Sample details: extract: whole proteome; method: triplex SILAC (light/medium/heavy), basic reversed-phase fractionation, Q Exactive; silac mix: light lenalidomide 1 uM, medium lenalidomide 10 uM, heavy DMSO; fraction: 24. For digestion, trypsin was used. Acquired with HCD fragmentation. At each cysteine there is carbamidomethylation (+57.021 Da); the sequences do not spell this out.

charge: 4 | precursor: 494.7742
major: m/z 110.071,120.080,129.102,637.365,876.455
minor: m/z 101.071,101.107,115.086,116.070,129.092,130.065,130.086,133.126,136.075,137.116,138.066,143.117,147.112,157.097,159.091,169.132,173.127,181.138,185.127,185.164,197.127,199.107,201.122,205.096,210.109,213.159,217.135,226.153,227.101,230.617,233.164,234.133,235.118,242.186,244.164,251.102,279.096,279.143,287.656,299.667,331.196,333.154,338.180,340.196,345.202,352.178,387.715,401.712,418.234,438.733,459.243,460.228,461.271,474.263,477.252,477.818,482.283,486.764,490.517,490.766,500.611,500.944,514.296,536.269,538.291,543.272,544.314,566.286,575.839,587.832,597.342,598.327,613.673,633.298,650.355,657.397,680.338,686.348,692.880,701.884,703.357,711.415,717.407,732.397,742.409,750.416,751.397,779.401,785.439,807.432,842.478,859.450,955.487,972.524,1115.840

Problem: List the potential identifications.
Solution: HPKNPEVGLKPVWYSPK
Confidence: 99%
Alternatives: none

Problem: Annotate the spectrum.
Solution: Imm-H 110.071, y1-H2O 129.102, y7 876.455, y11 2+ 637.365, y2 244.164, Imm-Y 136.075, y16 3+ 613.673, y5 680.338, b6 2+ 352.178, Imm-W 159.091, int(PV-CO) 169.132, y2-H2O 226.153, b2 235.118, y3 331.196, y1 147.112, y14 2+ 807.432, y7 2+ 438.733, y10 2+ 587.832, b5-NH3 2+ 279.143, y6 779.401, b7 2+ 401.712, y13 2+ 750.416, int(PV) 197.127, y12 2+ 701.884, b4-H2O 459.243, int(PE) 227.101, prec-NH3 4+ isotope 490.766, int(YS) 251.102, prec-NH3 4+ 490.517, b4-NH3 460.228, int(PKN) 340.196, int(PE-CO) 199.107, b3-H2O 345.202, b4-NH3 2+ 230.617, y13 3+ 500.611, Imm-K 101.107, int(LK) 242.186, y1-NH3 130.086, b4 477.252, int(PVWYS) 633.298, y3-H2O 2+ 157.097, b9-NH3 955.487, b9 972.524, b9 2+ 486.764, b5 2+ 287.656, y12-H2O 2+ 692.880

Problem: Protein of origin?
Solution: Bifunctional glutamate/proline--tRNA ligase (EPRS1, P07814), residues 533 to 549.

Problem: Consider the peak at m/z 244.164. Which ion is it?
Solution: m/z 244.164 is due to y2, that is, the last 2 residues (PK), charge 1+.

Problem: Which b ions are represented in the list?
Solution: b2, b4, b5, b6, b7 and b9.

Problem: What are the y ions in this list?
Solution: y1, y2, y3, y5, y6, y7, y10, y11, y12, y13, y14 and y16.